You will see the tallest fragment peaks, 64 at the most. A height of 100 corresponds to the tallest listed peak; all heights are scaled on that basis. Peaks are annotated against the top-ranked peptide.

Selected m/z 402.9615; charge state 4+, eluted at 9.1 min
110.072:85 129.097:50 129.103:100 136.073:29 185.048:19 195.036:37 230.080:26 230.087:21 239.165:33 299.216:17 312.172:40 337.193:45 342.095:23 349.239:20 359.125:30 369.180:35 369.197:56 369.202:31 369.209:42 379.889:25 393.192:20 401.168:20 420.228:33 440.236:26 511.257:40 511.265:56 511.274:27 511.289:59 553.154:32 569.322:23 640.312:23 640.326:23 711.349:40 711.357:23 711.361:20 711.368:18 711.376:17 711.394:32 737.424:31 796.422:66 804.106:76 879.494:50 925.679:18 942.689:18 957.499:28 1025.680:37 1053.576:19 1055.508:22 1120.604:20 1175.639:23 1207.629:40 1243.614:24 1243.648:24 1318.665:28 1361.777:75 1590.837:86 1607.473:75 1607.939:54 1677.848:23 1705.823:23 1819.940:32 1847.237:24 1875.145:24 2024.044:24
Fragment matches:
312.17 y2 +HR
369.20 y3 +G
440.24 y4 +A
511.27 y5 +A
640.31 y6 +E
711.36 y7 +A
420.23 y8^2+ +K
337.19 y10^3+ +VA
569.32 y11^2+ +K
379.89 y11^3+
230.08 b2 +DN
359.13 b3 +E
1120.60 y11-NH3
1361.78 y13-H2O
342.10 b3-NH3
640.33 b13-H2O^2+
110.07 imm H
Best match: DNEIKVAKAEAAGHR (near certain, 99%)
Modified residues: none
Calculated mass: 1607.8380 Da
Precursor mass error: -13.1 ppm
Intensity explained: 27%
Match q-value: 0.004
Taxon: Homo sapiens
Measured neutral mass: 1607.817 Da

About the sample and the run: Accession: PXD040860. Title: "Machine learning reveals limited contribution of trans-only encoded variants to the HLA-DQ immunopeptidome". The sample derives from Homo sapiens. The peptides were measured without protease digestion. The data come from TripleTOF 5600.